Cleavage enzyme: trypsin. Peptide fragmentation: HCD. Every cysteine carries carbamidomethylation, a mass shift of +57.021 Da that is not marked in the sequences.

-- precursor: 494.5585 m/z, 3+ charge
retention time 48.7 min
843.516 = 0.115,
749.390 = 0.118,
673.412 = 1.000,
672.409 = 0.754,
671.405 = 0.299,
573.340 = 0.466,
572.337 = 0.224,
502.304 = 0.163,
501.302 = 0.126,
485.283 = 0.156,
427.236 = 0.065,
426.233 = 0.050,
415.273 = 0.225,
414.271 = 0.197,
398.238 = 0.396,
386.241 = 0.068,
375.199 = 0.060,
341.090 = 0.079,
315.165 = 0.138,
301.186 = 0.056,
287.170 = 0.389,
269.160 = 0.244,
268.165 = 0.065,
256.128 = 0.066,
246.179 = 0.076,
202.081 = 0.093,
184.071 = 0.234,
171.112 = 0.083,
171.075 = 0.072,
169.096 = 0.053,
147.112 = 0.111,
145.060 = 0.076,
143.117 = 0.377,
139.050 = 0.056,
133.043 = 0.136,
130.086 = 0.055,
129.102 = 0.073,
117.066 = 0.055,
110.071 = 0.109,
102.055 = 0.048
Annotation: 147.112 = y_1, 301.186 = y_3, 398.238 = y_4, 749.390 = y_7, 375.199 = y_7^2, 129.102 = y_1-H2O, 130.086 = y_1-NH3, 102.055 = a_1, 110.071 = H immonium, 133.043 = C(cam) immonium
Peptide matches:
1. ESCNEIDVHPPGK [strong, 90%]
Chemical formula: C61H96N18O23S
Error: -5.4 ppm
Matched intensity: 16%
Backbone bonds with an ion: 4 of 12
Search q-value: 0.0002
Precursor neutral mass: 1480.654 Da
Stretches of unproven order: E1-I6, D7-H9, P11-G12